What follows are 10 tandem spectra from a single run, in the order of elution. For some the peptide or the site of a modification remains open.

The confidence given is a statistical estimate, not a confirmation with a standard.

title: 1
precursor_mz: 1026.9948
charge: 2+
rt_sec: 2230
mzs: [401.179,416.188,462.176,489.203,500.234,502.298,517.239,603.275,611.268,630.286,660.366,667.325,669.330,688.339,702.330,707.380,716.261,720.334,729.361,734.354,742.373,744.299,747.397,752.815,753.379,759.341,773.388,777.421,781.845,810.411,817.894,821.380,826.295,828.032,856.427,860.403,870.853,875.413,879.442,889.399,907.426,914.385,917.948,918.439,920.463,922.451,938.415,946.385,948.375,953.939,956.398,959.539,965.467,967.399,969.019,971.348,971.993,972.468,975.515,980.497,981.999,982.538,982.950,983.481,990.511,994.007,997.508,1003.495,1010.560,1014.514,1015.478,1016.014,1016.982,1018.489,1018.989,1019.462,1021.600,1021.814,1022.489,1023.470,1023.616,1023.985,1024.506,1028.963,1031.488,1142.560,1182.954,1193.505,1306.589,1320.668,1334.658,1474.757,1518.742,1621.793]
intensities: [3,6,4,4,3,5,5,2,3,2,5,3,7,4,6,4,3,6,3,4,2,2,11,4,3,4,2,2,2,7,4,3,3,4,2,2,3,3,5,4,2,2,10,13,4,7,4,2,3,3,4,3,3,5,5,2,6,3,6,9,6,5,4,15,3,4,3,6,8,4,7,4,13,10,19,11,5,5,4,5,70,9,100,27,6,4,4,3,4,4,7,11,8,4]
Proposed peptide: AFGSATGQTEQDLSSANQLK
Match confidence: 99%
Mods: none | Molecular formula: C85H137N25O34 | Theoretical neutral mass: 2051.9760 Da | Share of listed intensity explained: 19% | Bond coverage: 10 of 19
Fragment annotation: 502.298 y4, 660.366 y6, 747.397 y7, 975.515 y9, 667.325 y12^2, 1518.742 y14, 810.411 y15^2, 917.948 y18^2, 720.334 b8, 821.380 b9, 1193.505 b12, 1306.589 b13, 982.950 y19-NH3^2, 416.188 b5-H2O, 517.239 b6-H2O, 702.330 b8-H2O, 1018.489 p-NH3^2, 1018.989 p-NH3^2 iso1

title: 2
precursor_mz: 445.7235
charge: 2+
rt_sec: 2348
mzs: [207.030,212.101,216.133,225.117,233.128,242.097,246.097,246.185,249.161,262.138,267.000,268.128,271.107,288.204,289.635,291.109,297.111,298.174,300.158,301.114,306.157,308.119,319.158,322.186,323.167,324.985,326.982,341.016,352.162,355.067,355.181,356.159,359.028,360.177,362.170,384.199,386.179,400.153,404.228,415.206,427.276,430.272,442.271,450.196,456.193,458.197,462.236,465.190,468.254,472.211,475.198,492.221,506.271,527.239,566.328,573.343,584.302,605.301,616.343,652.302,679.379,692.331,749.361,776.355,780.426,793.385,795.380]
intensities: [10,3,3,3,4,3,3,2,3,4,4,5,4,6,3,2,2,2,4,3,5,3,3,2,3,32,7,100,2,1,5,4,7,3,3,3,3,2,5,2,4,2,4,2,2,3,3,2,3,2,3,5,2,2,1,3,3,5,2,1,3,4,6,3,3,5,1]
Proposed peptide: PTSIGEMR
Match confidence: 90%
Mods: none | Molecular formula: C36H63N11O13S | Theoretical neutral mass: 889.4328 Da | Share of listed intensity explained: 10% | Bond coverage: 5 of 7
Fragment annotation: 306.157 y2, 492.221 y4, 605.301 y5, 692.331 y6, 793.385 y7, 475.198 y4-NH3, 776.355 y7-NH3, 268.128 b3-H2O

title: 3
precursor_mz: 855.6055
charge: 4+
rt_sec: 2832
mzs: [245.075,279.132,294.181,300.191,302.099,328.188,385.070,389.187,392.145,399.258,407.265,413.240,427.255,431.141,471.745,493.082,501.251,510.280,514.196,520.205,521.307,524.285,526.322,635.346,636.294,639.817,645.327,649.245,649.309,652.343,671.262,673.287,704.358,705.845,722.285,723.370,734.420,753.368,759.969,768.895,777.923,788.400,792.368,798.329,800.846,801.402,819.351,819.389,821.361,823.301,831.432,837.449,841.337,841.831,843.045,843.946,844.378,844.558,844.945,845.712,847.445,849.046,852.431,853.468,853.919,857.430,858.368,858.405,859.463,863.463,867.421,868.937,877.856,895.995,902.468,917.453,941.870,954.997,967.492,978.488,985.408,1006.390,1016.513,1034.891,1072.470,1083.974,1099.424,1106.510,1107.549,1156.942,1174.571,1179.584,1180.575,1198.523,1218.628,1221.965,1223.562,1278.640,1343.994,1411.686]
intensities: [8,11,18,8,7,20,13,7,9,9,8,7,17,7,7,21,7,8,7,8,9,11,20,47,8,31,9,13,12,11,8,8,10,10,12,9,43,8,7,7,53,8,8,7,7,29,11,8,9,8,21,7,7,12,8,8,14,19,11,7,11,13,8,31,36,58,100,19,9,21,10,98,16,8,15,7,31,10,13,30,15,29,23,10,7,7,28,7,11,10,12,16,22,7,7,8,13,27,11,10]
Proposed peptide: YGGDAGDRSPTHY(+79.97)PQAEEGEDEDEVNNLFK
Match confidence: 70%
Alternatives: YGGDAGDRS(+79.97)PTHYPQAEEGEDEDEVNNLFK (confidence 15%)
Localization is not certain.
Fragment annotation for the leading candidate: 294.181 y2, 407.265 y3, 521.307 y4, 635.346 y5, 734.420 y6, 863.463 y7, 978.488 y8, 841.831 b15^2, 941.870 b17^2, 1006.390 b18^2, 671.262 b18^3, 1034.891 b19^2, 1099.424 b20^2, 1156.942 b21^2, 895.995 b24^3, 302.099 int(GED), 431.141 int(EGED)

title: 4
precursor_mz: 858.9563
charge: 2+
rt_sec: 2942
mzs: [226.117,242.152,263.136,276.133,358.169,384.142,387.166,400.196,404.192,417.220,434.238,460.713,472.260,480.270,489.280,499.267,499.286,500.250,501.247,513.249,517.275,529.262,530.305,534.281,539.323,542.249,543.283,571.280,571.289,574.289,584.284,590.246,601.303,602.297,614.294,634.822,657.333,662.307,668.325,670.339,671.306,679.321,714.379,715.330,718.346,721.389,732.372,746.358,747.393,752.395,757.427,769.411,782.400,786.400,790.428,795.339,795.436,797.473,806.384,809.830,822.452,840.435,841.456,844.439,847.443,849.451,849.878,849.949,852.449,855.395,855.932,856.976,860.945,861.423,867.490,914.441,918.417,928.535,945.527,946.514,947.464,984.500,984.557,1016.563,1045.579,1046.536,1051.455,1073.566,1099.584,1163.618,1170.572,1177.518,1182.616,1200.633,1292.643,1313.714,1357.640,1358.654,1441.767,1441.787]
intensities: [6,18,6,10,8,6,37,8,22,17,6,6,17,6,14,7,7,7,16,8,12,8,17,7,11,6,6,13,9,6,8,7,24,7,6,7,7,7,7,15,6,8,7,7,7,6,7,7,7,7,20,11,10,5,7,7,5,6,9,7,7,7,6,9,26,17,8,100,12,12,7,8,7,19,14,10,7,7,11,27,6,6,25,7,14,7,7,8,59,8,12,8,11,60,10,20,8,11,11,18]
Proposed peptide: QFGAITN(+0.98)GGIQVINQR
Match confidence: 99%
Mods: deamidation on N7 | Molecular formula: C74H121N23O24 | Theoretical neutral mass: 1715.8955 Da | Share of listed intensity explained: 42% | Bond coverage: 8 of 15
Fragment annotation: 417.220 y3, 530.305 y4, 757.427 y6, 984.557 y9, 1099.584 y10, 1200.633 y11, 1313.714 y12, 1441.767 y14, 721.389 y14^2, 276.133 b2, 404.192 b4, 517.275 b5, 400.196 y3-NH3, 1182.616 y11-H2O, 786.400 y15-NH3^2, 387.166 b4-NH3, 499.267 b5-H2O, 500.250 b5-NH3, 601.303 b6-NH3, 715.330 b7-H2O, 1170.572 b12-NH3, 489.280 a5, 849.949 p-H2O^2

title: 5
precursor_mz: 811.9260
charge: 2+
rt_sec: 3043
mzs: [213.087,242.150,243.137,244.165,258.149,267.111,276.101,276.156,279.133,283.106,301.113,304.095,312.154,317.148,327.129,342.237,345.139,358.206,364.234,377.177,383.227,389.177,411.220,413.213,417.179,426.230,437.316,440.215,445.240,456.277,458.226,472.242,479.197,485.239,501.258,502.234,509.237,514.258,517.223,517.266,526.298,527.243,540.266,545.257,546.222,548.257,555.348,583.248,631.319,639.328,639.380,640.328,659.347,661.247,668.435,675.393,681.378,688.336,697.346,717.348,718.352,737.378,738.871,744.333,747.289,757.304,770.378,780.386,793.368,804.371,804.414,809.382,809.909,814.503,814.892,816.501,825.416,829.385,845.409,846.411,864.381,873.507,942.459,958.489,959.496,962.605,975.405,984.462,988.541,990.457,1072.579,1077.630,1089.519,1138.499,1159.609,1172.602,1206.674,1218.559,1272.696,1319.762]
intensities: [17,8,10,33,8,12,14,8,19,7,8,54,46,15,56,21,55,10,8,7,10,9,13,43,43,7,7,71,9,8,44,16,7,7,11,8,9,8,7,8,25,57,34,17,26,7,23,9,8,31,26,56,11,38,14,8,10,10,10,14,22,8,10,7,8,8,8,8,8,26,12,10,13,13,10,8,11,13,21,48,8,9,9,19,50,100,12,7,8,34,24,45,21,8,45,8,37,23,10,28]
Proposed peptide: C(+57.02)E(+14.02)LEDPLILIHEK
Match confidence: 90%
Mods: carbamidomethylation on C1 and methylation on E2 | Molecular formula: C72H119N17O23S | Theoretical neutral mass: 1621.8385 Da | Share of listed intensity explained: 26% | Bond coverage: 9 of 12
Fragment annotation: 276.156 y2, 413.213 y3, 526.298 y4, 639.380 y5, 962.605 y8, 1077.630 y9, 1206.674 y10, 1319.762 y11, 304.095 b2, 417.179 b3, 546.222 b4, 661.247 b5, 984.462 b8, 738.871 b12^2, 258.149 y2-H2O, 276.101 a2, 364.234 int(LIH)

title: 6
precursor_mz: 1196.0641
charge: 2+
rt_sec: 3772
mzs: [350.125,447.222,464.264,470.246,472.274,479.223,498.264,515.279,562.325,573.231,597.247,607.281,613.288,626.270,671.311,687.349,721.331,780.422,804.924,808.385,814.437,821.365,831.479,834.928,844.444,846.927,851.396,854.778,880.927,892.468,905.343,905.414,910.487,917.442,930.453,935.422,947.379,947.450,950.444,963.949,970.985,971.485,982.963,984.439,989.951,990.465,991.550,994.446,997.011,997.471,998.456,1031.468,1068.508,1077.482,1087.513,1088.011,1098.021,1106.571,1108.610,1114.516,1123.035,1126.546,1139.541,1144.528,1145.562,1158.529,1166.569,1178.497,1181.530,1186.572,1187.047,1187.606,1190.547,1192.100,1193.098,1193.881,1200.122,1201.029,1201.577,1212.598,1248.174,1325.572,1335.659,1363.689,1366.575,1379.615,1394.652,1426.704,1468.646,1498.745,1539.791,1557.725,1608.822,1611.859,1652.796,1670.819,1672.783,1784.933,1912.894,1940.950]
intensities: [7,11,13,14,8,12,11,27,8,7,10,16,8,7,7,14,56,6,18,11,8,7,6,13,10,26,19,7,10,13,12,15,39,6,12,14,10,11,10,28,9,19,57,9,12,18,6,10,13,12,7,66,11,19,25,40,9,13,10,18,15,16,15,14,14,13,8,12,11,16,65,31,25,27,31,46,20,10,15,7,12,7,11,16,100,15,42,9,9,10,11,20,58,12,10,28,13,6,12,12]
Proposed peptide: DDINSAHSLGLEAAYINQNFAQ
Match confidence: 90%
Mods: none | Molecular formula: C103H155N29O37 | Theoretical neutral mass: 2390.1139 Da | Share of listed intensity explained: 23% | Bond coverage: 9 of 21
Fragment annotation: 479.223 y4, 607.281 y5, 721.331 y6, 997.471 y8, 1068.508 y9, 1139.541 y10, 1394.652 b14, 1557.725 b15, 1670.819 b16, 1912.894 b18, 1087.513 b20^2, 1123.035 b21^2, 935.422 b9-H2O, 1652.796 b16-H2O, 1114.516 b21-NH3^2, 1187.047 p-H2O^2, 1088.011 b20^2 iso1

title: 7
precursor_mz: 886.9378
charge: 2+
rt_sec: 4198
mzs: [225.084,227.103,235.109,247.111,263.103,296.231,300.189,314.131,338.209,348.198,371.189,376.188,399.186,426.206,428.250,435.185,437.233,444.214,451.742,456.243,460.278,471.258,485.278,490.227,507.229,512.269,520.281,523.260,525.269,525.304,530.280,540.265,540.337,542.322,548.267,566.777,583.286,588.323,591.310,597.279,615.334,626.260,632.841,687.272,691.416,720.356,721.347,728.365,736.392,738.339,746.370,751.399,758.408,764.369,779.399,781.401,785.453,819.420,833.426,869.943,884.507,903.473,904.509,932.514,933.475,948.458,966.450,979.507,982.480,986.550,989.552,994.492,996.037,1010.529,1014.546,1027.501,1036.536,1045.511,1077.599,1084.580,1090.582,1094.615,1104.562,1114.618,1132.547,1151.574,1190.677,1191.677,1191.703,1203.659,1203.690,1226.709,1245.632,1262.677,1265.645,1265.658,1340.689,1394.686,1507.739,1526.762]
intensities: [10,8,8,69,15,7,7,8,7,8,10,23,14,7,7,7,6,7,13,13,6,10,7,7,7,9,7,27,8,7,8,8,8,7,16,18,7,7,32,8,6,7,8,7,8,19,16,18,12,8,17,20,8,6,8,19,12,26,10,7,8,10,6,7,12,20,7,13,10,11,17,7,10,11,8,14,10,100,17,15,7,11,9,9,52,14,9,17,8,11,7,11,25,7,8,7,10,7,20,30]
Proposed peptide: LGFTEPTPIQAQGWPM
Match confidence: 70%
Fragment annotation: 247.111 y2, 1027.501 y9, 548.267 b5, 746.370 b7, 1084.580 b10, 1340.689 b13, 1526.762 b14, 728.365 b7-H2O, 1265.658 b12-H2O

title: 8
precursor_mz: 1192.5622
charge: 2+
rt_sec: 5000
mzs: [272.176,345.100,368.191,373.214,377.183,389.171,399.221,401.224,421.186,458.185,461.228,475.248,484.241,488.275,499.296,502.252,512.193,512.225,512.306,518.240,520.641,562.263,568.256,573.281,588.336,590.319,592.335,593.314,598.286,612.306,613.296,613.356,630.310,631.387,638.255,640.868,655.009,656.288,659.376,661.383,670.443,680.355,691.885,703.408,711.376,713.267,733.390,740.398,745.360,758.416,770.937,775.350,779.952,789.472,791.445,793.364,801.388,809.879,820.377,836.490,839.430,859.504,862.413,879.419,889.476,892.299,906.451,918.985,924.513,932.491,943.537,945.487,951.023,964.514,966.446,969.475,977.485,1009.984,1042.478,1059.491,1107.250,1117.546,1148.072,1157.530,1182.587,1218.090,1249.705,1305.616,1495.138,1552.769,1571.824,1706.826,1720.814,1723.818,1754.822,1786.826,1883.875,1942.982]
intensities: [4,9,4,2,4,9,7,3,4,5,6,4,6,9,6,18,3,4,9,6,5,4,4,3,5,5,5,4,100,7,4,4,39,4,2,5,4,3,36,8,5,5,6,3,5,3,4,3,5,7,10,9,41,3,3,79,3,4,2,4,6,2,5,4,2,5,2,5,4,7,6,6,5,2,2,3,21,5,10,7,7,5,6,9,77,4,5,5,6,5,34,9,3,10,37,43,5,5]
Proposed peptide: SSVDIQPEWNM(+15.99)LEQIPFSTF
Match confidence: 75%
Fragment annotation: 598.286 y5, 711.376 y6, 839.430 y7, 1754.822 y14, 389.171 b4, 502.252 b5, 630.310 b6, 1042.478 b9, 1786.826 b15, 1883.875 b16, 484.241 b5-H2O, 612.306 b6-H2O

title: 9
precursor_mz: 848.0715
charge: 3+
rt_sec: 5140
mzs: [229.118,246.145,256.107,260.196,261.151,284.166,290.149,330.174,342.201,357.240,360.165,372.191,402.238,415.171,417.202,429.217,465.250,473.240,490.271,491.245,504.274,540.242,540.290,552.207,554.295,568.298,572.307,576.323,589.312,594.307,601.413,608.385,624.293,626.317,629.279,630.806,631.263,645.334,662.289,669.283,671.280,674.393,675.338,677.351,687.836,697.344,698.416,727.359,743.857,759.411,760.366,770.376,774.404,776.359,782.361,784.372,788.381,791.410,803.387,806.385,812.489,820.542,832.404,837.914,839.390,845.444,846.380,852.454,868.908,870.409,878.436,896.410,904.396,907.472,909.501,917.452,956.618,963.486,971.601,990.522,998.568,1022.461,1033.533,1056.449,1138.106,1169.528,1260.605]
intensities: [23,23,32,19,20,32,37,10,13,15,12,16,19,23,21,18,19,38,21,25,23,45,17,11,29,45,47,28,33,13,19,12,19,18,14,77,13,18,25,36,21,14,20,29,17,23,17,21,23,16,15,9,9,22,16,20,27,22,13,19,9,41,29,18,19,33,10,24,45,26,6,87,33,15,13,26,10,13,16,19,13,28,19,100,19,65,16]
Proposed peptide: (+42.01)-LSFTVSEPEDLLLC(+57.02)GGLESYDR
Match confidence: 85%
Mods: acetylation on the N-terminus and carbamidomethylation on C14 | Molecular formula: C111H172N26O40S | Theoretical neutral mass: 2541.1945 Da | Share of listed intensity explained: 34% | Bond coverage: 12 of 21
Fragment annotation: 290.149 y2, 540.242 y4, 669.283 y5, 782.361 y6, 839.390 y7, 896.410 y8, 1056.449 y9, 1169.528 y10, 868.908 y15^2, 491.245 b4, 677.351 b6, 806.385 b7, 1260.605 b11, 372.191 b3-H2O, 473.240 b4-H2O, 572.307 b5-H2O, 788.381 b7-H2O, 342.201 int(DLL), 568.298 int(PEDLL)

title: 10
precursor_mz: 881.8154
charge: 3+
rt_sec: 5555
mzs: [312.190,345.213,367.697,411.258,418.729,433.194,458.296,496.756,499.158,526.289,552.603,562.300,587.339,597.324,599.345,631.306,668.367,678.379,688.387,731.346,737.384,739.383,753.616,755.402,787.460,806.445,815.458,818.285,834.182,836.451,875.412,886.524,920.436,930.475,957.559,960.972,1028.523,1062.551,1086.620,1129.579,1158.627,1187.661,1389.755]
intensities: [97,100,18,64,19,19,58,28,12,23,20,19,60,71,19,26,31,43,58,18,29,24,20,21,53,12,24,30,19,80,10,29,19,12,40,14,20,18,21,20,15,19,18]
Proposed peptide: (+26.02)-TALVDAASVSSLLTTTEAVVTEIPTK
Match confidence: 90%
Mods: an acetaldehyde adduct on the N-terminus | Theoretical neutral mass: 2642.4266 Da | Share of listed intensity explained: 67% | Bond coverage: 17 of 25
Fragment annotation: 345.213 y3, 458.296 y4, 587.339 y5, 688.387 y6, 787.460 y7, 886.524 y8, 957.559 y9, 1086.620 y10, 1187.661 y11, 1389.755 y13, 312.190 b3, 411.258 b4, 526.289 b5, 597.324 b6, 668.367 b7, 755.402 b8, 1028.523 b11, 737.384 b8-H2O, 836.451 b9-H2O, 433.194 int(TTTE)

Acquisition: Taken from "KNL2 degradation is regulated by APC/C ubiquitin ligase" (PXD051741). The sample was taken from Arabidopsis thaliana. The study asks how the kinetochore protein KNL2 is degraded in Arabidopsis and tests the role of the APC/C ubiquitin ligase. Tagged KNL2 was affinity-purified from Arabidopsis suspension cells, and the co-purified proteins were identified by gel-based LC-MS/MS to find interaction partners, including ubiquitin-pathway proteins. Proteins were proteolysed with trypsin. Data were collected on maXis.